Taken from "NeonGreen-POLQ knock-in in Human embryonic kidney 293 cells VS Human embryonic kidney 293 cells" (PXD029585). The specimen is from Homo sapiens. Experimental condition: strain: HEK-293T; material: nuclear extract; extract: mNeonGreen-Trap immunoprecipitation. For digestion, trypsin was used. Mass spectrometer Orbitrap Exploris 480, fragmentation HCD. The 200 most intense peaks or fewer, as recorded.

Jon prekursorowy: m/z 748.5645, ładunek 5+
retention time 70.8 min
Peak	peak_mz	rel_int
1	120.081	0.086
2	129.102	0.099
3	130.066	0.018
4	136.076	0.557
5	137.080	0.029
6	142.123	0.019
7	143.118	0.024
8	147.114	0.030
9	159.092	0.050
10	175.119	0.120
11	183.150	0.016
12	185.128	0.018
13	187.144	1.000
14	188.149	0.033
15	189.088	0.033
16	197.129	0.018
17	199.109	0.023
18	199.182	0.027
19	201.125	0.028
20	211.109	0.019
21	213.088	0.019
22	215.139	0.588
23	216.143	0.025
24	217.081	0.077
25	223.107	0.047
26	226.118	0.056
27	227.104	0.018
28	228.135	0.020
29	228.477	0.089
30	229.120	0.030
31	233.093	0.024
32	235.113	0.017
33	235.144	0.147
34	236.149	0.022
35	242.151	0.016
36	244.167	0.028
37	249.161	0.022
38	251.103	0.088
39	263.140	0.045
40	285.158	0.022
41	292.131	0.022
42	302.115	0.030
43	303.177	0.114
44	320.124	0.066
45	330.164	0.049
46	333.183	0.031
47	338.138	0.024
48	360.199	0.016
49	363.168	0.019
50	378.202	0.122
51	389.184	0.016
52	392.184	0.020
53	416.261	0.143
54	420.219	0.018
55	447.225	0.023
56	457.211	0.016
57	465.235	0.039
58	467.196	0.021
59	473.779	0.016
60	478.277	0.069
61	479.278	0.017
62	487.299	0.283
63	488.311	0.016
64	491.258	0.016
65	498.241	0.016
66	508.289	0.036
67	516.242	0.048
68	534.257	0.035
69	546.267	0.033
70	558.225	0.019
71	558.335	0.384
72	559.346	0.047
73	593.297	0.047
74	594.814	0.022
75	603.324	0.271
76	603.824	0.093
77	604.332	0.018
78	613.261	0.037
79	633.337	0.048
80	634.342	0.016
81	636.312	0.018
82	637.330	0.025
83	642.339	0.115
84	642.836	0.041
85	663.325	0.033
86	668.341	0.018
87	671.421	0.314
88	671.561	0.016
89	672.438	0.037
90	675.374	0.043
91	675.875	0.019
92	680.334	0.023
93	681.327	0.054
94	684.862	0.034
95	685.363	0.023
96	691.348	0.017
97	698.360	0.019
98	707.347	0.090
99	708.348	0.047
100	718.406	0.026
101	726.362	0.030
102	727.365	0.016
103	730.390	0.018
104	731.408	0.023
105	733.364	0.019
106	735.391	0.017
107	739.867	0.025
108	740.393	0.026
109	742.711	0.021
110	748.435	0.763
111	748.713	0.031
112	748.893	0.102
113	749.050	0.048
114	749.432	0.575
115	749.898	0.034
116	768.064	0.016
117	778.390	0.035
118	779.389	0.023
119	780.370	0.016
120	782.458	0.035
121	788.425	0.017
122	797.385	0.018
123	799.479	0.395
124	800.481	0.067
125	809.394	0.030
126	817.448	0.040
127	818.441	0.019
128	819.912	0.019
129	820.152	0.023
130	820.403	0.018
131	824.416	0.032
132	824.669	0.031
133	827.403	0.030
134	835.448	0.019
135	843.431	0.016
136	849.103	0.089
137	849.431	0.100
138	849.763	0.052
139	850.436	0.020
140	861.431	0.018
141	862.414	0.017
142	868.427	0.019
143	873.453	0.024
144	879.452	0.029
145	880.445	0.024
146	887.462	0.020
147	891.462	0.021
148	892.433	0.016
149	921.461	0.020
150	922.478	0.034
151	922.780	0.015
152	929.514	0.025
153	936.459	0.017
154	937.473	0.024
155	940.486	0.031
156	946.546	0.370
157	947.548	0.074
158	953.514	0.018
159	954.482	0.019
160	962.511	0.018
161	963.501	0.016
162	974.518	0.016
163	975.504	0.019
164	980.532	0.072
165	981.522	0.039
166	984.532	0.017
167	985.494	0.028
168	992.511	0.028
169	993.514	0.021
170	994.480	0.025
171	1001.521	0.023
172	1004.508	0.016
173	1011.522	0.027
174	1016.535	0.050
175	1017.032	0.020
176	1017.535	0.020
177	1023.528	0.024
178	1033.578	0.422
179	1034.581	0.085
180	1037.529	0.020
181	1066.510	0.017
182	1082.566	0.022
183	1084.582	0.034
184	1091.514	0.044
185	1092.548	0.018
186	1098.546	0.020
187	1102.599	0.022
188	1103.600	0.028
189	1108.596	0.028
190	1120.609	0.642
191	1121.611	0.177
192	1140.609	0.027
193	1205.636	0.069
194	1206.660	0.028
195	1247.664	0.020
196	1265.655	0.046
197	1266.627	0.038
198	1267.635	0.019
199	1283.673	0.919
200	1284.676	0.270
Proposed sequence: YVEVFKSNSVEMDWVLKHTGPNSPDTANDGFVR
ID confidence: 60%
Neutral mass: 3737.786 Da
Interpreted peaks: Imm-Y (136.08), a2+ (235.14), y1+ (175.12), y6+ (707.35), Imm-F (120.08), y4+ (478.28), Imm-W (159.09), y6+ 13C (708.35), y5+ (593.30), b2+ (263.14), y10+ (1091.51), y7+ (778.39), y10++ (546.27), Imm-Y 13C (137.08), y7+ 13C (779.39), a2+ 13C (236.15), b3+ (392.18), y18-H2O++ (954.48), y8-H2O+ (861.43), y8-NH3+ (862.41), y4+ 13C (479.28), y19-NH3++ (1004.51), b4+ (491.26)
Further peaks fit a co-eluting peptide: TIYSSFQLAALQR, 2+, precursor 749.41. Ions: b2+ (215.14), y2+ (303.18), b3+ (378.20), y3+ (416.26), b4+ (465.24), y4+ (487.30), y5+ (558.34), y6+ (671.42), y7+ (799.48), y8+ (946.55), b9+ (1011.52), y9+ (1033.58), y10+ (1120.61), y11+ (1283.67)